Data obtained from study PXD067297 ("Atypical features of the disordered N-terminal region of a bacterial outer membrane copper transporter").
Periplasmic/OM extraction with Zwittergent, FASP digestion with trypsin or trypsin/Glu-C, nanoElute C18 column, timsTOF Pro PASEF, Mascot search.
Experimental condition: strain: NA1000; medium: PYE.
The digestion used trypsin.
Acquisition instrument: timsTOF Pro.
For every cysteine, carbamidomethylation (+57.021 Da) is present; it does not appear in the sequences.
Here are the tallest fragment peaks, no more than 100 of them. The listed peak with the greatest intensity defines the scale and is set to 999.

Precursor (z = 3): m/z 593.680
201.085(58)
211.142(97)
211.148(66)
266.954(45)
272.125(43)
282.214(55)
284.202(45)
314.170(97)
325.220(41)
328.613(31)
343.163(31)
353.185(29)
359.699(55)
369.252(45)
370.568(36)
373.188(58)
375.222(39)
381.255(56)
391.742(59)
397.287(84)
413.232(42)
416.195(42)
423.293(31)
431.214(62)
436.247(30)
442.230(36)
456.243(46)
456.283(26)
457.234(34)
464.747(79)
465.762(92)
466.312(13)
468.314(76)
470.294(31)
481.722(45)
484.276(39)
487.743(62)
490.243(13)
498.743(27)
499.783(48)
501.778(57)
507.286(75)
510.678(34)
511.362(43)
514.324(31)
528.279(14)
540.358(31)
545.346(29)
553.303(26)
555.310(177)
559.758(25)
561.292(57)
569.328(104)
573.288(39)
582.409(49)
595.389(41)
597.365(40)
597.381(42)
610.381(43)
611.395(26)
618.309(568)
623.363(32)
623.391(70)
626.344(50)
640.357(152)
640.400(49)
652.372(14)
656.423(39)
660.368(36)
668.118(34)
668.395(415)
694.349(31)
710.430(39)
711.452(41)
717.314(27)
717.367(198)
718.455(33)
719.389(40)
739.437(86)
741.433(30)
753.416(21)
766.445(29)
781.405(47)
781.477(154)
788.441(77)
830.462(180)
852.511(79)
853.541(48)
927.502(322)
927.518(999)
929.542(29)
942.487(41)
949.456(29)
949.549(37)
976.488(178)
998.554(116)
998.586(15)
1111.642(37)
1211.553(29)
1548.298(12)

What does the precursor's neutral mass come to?
1778.018 Da. Working: subtract the proton mass 1.00728 from the m/z, then multiply by 3.

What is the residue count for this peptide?
It has 18 residues.

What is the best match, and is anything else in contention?
1. IVALAAEIAPLVGADVEK	99%

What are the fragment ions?
201.085: internal AE
272.125: internal AAE
284.202: b3
314.170: internal AEI
343.163: internal VGAD
375.222: y3
397.287: b4
468.314: b5
490.243: y4
499.783: y10++
561.292: y5
618.309: y6
640.400: a7
668.395: b7
717.367: y7
781.477: b8
830.462: y8
852.511: b9
927.518: y9
998.554: y10
1111.642: y11

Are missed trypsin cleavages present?
No, none.

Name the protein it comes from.
Glycine--tRNA ligase beta subunit (glyS, A0A0H3C804), residues 357 to 374.

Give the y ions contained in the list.
y3, y4, y5, y6, y7, y8, y9, y10 and y11.

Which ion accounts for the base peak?
m/z 927.518 = y9; the last 9 residues (PLVGADVEK), charge 1+.